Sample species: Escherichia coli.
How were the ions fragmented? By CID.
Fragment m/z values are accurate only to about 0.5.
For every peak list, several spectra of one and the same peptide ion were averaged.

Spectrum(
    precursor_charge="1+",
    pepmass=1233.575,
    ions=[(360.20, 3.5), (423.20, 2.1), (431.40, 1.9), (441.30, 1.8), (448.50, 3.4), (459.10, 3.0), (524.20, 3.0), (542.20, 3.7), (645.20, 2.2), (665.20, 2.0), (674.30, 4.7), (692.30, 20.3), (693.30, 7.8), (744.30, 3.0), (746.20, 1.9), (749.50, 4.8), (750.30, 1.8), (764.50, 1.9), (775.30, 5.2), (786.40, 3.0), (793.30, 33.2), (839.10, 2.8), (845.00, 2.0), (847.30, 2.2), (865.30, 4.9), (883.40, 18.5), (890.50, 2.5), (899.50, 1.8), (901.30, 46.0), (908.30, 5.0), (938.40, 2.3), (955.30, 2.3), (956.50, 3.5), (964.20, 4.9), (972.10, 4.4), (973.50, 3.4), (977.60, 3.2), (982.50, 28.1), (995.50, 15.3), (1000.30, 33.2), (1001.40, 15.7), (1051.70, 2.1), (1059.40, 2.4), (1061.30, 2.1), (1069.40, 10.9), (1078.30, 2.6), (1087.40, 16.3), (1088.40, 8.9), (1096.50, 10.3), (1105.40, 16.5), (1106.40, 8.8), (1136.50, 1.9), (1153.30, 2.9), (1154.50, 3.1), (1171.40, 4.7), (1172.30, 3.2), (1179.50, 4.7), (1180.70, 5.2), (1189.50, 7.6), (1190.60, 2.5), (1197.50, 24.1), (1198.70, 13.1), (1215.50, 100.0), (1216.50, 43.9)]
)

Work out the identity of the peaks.
1215.50  precursor-18
901.30  b8
793.30  y7
1000.30  b9
982.50  b9-18
692.30  y6
883.40  b8-18
1087.40  b10
1001.40  b9 M+1
995.50  y9
1069.40  b10-18
1096.50  y10
1088.40  b10 M+1
693.30  y6 M+1

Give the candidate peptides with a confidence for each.
HTSDTPFDVSK
Confidence: 0.99

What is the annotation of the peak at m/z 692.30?
For m/z 692.30, the assignment is y6: the last 6 residues (PFDVSK), charge 1+.

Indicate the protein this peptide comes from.
L-asparaginase 2 (ansB, P00805), residues 219 to 229.

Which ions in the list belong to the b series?
b8, b9 and b10.

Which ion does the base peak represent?
The ion precursor-18 accounts for m/z 1215.50: the whole peptide after loss of water.